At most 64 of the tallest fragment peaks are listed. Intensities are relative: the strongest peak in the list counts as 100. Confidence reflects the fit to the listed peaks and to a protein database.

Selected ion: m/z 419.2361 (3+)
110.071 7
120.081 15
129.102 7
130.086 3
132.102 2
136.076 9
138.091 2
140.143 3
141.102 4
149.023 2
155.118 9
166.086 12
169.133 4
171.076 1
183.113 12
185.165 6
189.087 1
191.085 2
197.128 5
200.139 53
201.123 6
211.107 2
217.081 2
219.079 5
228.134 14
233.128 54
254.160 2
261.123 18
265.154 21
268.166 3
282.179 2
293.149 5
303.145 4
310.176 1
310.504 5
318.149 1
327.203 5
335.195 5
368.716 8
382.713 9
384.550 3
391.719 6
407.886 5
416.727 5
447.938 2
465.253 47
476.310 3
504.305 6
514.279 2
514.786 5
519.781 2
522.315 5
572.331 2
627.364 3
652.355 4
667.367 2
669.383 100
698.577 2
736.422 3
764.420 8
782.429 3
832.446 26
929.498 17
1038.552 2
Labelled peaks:
110.071,immonium H
120.081,immonium F
136.076,immonium Y
166.086,y1
169.133,int(VP-CO)
197.128,int(VP)
200.139,a2
211.107,b2-NH3
228.134,b2
233.128,int(PY-CO)
254.160,int(PR)
261.123,int(PY)
303.145,y2
310.176,b3-NH3
310.504,y7^3
327.203,b3
335.195,y5^2
416.727,y6^2
465.253,y7^2
504.305,int(PRIH)
514.279,int(PYPR)
514.786,y8^2
572.331,y4
627.364,int(PYPRI)
652.355,y5-NH3
669.383,y5
764.420,int(PYPRIH)
832.446,y6
929.498,y7
Ranking:
1. NLVPYPRIHF, 99%
Mods: none
Precursor error: -0.7 ppm
Backbone bonds with an ion: 7 of 9
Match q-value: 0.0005
Observed mass: 1254.686 Da
Stretches of unproven order: N1-L2, R7-I8

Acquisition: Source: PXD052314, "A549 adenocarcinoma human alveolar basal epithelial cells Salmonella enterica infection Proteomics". Species in the dataset: Escherichia coli and Homo sapiens. Recorded for this sample: strain: A549; material: cells. These are peptides measured without any protease digest. Note that the data were acquired on Orbitrap Exploris 480 with HCD fragmentation.